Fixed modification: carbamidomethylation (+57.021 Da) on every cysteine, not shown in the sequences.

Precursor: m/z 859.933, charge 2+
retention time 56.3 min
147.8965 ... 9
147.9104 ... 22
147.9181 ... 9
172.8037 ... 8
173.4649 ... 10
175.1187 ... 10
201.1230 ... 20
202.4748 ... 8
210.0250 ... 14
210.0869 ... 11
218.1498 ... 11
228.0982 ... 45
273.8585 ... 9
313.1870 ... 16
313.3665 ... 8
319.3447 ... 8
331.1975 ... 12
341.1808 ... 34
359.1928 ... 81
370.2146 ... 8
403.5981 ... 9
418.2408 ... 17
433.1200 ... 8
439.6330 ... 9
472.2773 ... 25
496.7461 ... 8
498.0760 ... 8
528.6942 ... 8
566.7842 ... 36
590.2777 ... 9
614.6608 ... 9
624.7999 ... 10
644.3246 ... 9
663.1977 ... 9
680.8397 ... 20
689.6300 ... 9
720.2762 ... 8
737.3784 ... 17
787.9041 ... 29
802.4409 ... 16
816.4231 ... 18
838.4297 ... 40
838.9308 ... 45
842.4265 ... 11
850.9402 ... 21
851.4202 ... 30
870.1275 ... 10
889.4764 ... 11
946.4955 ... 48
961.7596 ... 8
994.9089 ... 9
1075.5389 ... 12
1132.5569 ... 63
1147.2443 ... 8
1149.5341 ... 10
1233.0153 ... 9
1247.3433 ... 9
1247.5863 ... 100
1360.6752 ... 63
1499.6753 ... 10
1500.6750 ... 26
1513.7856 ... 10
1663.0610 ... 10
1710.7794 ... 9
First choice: [Carbamyl]-TTIIDGEGSAEAIKDR 0.90
Formula: C70H119N21O29; Bond coverage: 11 of 15; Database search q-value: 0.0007; Protein: Chaperonin GroEL (groEL, Q3ZYW8); Taxon: Dehalococcoides mccartyi; Neutral mass: 1717.851 Da
Ion assignments:
* 175.1187 = y1+
* 228.0982 = b2-H2O+
* 331.1975 = a3+
* 341.1808 = b3-H2O+
* 359.1928 = b3+
* 418.2408 = y3+
* 472.2773 = b4+
* 566.7842 = y11++
* 644.3246 = b6+
* 680.8397 = y13++
* 737.3784 = y14++
* 787.9041 = y15++
* 802.4409 = y7+
* 851.4202 = p-NH3++
* 889.4764 = y8+
* 946.4955 = y9+
* 1075.5389 = y10+
* 1132.5569 = y11+
* 1247.5863 = y12+
* 1360.6752 = y13+

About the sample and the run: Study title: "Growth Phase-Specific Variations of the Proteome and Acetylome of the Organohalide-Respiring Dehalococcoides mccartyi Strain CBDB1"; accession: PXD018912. The sample analysed here came from Dehalococcoides mccartyi CBDB1. The sample: strain: CBDB1; material: cells; medium: carbonate-buffered synthetic medium with acetate, hydrogen and 1,2,3-trichlorobenzene. Protease for the digest: trypsin.